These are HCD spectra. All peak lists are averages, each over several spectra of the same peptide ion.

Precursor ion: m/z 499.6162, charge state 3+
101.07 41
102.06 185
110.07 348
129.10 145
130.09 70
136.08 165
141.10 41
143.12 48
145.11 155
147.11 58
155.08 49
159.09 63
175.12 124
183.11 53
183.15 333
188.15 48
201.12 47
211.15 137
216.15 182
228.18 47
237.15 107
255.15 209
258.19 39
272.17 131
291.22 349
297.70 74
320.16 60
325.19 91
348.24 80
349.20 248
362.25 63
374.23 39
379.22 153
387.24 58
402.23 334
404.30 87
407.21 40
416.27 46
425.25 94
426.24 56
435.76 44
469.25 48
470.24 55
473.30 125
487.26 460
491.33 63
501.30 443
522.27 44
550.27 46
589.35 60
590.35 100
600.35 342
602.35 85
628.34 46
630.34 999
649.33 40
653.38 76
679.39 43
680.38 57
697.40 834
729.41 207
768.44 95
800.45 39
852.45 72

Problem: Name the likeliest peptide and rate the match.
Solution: (itraq4)-AWVEVAPLNTPR
Estimated probability: 0.99

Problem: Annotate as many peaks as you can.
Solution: 630.34 [b4], 697.40 [y6], 487.26 [y4], 501.30 [b3], 600.35 [y5], 402.23 [b2], 183.15 [int PL-28], 349.20 [y6^2], 255.15 [y2-17], 729.41 [b5], 102.06 [immonium E], 216.15 [b1], 145.11 [whole tag], 211.15 [int PL], 272.17 [y2], 473.30 [a3], 175.12 [y1], 768.44 [y7], 325.19 [int PLN], 602.35 [a4], 159.09 [immonium W], 680.38 [y6-17], 426.24 [int PLNT], 470.24 [y4-17], 188.15 [a1], 469.25 [y4-18], 679.39 [y6-18], 374.23 [a2], 800.45 [b6]

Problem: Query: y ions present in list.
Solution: y1, y2, y4, y5, y6 and y7.

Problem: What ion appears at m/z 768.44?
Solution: Identity of m/z 768.44: y7 - the last 7 residues (APLNTPR), charge 1+.